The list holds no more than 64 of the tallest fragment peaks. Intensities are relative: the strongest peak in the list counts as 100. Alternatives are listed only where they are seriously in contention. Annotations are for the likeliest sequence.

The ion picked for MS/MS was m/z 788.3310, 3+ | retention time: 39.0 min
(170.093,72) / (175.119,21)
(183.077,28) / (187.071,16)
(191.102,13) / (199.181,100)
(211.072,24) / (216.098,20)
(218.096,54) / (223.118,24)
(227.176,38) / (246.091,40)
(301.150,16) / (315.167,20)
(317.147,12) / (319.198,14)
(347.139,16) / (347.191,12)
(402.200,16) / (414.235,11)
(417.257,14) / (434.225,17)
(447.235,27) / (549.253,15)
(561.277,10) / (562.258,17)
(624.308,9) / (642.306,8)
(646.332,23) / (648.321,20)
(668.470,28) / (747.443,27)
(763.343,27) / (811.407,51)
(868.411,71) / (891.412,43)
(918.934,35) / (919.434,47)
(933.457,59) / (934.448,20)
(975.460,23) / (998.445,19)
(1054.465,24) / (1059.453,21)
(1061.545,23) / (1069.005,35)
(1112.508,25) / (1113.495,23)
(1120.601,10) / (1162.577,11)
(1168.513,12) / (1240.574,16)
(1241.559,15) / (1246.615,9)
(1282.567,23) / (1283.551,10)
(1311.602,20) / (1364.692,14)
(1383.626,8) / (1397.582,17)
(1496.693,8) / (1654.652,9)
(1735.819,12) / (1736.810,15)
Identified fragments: 175.119 is y1 +R | 417.257 is y3 +NK | 646.332 is y5 +ND | 891.412 is y7 +NM | 1054.465 is y8 +Y | 1168.513 is y9 +N | 1282.567 is y10 +N | 1397.582 is y11 +D | 1059.453 is y17(2+) | 246.091 is b2 +NM | 347.139 is b3 +T | 218.096 is a2 | 317.147 is internal-TNT
Proposed peptide: NMTNTFEQDNNYNMNDNKR (confident, 99%)
Modifications: none
Chemical formula: C94H143N31O37S2
Error: +0.4 ppm
Intensity explained: 21%
From protein: GTP cyclohydrolase 1 (PF3D7_1224000, Q8I5H7)
Residues: 88-106
Organism: Plasmodium falciparum
Measured neutral mass: 2361.971 Da
Order not fixed by the main ion series: N1-M2, N4-Q8, N13-M14, N15-D16, N17-K18

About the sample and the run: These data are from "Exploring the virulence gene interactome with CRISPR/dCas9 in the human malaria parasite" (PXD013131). Material from Plasmodium falciparum 3D7 was analysed. The study identifies proteins associated with var virulence gene regulatory elements in Plasmodium falciparum by targeting a tagged, catalytically inactive Cas9 to var promoters or introns, cross-linking, and immunoprecipitating chromatin for label-free proteomics. A non-targeted dCas9 strain served as background control, with replicate immunoprecipitations per strain. Sample conditions: strain: 3D7. Proteins were subjected to digestion with trypsin. Instrument: Q Exactive HF-X; fragmentation: HCD.